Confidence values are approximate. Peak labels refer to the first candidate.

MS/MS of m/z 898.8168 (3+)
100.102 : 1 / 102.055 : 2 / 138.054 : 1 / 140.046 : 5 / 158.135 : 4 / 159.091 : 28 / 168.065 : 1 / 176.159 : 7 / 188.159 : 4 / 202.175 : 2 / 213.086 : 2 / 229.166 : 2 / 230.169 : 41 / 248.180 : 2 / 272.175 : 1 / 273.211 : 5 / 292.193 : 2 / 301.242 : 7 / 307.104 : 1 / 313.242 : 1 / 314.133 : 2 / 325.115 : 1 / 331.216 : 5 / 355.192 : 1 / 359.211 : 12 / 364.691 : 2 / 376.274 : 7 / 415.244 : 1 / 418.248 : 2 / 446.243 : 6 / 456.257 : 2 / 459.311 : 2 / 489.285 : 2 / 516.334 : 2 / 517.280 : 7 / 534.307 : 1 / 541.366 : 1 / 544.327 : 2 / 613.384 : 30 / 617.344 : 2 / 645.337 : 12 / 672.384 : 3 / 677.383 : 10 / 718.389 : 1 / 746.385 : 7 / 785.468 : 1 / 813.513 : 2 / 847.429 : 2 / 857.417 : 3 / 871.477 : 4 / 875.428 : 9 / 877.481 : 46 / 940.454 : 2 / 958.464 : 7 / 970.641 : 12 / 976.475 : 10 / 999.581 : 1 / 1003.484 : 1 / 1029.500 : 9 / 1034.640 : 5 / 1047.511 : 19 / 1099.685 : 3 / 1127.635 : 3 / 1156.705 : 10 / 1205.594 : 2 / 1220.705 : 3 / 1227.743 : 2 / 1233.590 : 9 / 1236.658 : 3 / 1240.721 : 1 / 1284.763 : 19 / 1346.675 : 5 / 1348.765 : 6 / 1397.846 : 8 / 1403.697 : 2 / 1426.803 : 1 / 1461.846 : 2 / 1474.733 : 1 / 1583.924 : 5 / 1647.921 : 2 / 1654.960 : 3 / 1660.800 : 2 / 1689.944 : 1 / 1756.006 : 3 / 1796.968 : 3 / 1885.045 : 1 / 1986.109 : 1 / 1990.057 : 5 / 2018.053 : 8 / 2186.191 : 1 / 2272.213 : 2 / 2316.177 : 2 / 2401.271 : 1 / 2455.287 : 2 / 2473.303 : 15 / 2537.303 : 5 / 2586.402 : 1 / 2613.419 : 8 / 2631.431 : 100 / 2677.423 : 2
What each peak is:
- immonium E, 102.055
- immonium W, 159.091
- cleaved tag, 230.169
- a1, 331.216
- b1, 359.211
- y1, 376.274
- a2, 418.248
- b2, 446.243
- y2-64, 459.311
- a3, 489.285
- y3-64, 516.334
- b3, 517.280
- internal GEK(+229.16), 544.327
- y4-64, 613.384
- a4, 617.344
- b4, 645.337
- y4, 677.383
- a5, 718.389
- b5, 746.385
- a6, 847.429
- b6-18, 857.417
- b6, 875.428
- prec-64^3, 877.481
- b7-18, 958.464
- y5-64, 970.641
- b7, 976.475
- b8-18, 1029.500
- y5, 1034.640
- b8, 1047.511
- y6-64, 1099.685
- y7-64, 1156.705
- a9, 1205.594
- y7, 1220.705
- y8-64, 1227.743
- b9, 1233.590
- y9-64, 1284.763
- b10, 1346.675
- y9, 1348.765
- y10-64, 1397.846
- b11, 1403.697
- y10, 1461.846
- b12, 1474.733
- y11-64, 1583.924
- y11, 1647.921
- y12-64, 1654.960
- b14, 1660.800
- y13-64, 1756.006
- y14-64, 1885.045
- y15-64, 1986.109
- a15, 1990.057
- b15, 2018.053
- y18-64, 2272.213
Top hit: (+229.16)-ESAQTETAWIGAGEK(+229.16)PGM(+15.99)K(+229.16)
How sure: confident, 99%
Competing matches: nothing close
PTMs: a TMT 6/10/11-plex tag on the N-terminus, a TMT 6/10/11-plex tag on K15, oxidation on M18 and a TMT 6/10/11-plex tag on K19
Molecular formula: C109[13C]12H195N26[15N]3O37S
Calculated mass: 2693.4303 Da
Precursor mass error: -0.6 ppm
Intensity explained: 64%
Source protein: Gelsolin-like domain-containing protein (NEMVEDRAFT_v1g243391, A7S7K4)
Location: 31-49
Species: Nematostella vectensis
Neutral mass: 2693.429 Da

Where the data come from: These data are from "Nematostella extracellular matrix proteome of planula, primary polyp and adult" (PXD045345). Species sampled: Nematostella vectensis. The sample: material: decellularized mesoglea (extracellular matrix). Proteolysis was carried out with trypsin. Measured on Q Exactive.